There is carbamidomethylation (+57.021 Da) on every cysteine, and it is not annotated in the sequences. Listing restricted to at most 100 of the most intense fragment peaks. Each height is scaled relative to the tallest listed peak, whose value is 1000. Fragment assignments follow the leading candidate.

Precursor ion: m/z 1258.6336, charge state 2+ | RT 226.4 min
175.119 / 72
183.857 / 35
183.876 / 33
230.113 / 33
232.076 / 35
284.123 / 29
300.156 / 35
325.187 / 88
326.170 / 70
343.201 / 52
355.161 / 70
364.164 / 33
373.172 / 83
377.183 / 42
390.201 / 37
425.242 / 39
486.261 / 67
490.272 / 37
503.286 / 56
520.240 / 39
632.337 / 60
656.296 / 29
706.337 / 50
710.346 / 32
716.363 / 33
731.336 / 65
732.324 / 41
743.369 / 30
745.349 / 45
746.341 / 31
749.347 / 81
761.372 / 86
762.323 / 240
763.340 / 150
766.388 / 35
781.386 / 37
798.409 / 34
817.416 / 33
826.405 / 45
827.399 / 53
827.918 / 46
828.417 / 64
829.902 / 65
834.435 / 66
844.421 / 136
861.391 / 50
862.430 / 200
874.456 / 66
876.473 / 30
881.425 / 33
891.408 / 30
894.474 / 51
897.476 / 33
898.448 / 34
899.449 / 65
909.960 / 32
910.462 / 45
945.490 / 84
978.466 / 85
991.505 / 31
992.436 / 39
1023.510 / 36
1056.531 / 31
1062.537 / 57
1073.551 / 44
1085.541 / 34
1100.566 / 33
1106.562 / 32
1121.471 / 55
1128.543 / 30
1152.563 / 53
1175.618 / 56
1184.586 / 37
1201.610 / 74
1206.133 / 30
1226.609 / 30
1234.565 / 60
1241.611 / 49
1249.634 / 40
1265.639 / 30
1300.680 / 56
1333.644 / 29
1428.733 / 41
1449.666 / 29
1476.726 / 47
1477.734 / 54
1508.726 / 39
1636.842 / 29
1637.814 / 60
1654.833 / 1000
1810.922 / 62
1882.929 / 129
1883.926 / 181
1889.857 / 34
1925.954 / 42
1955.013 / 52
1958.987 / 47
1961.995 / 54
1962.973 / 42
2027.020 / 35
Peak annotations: 390.201 [y3 +QDK]; 503.286 [y4 +L]; 632.337 [y5 +E]; 761.372 [y6 +E]; 874.456 [y7 +L]; 945.490 [y8 +A]; 1073.551 [y9 +Q]; 1201.610 [y10 +Q]; 1300.680 [y11 +V]; 1428.733 [y12 +Q]; 1654.833 [y14 +PE]; 827.918 [y14++]; 1810.922 [y16 +GV]; 1925.954 [y17 +D]; 2027.020 [y18 +T]; 343.201 [b3 +ITQ]; 490.272 [b4 +F]; 706.337 [b6 +TD]; 862.430 [b8 +GV]; 373.172 [y3-NH3]; 486.261 [y4-NH3]; 743.369 [y6-H2O]; 1056.531 [y9-NH3]; 1184.586 [y10-NH3]; 1636.842 [y14-H2O]; 1637.814 [y14-NH3]; 325.187 [b3-H2O]; 326.170 [b3-NH3]; 745.349 [b7-H2O]; 746.341 [b7-NH3]; 844.421 [b8-H2O]; 834.435 [a8]; 1249.634 [precursor-H2O++]; 230.113 [int. TQ]; 355.161 [int. PEQ]; 377.183 [int. TQF]; 710.346 [int. PEQVQQ]; 828.417 [y14++ 13C]
Suggested sequence: ITQFTDGVPEQVQQALEELQDK, probability 0.99
PTMs: none
Chemical formula: C109H174N28O40
Theoretical neutral mass: 2515.2442 Da
Mass error: +3.4 ppm
Backbone bonds with an ion: 15 of 21
Measured neutral mass: 2515.253 Da
Stretches of unproven order: I1-Q3, G7-V8, P9-E10, Q20-K22

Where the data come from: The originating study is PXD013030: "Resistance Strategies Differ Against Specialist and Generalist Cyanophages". Experimental condition: organism: Synechococcus; treatment: cyanophage infection. For digestion, trypsin was used. These are HCD spectra acquired on Q Exactive.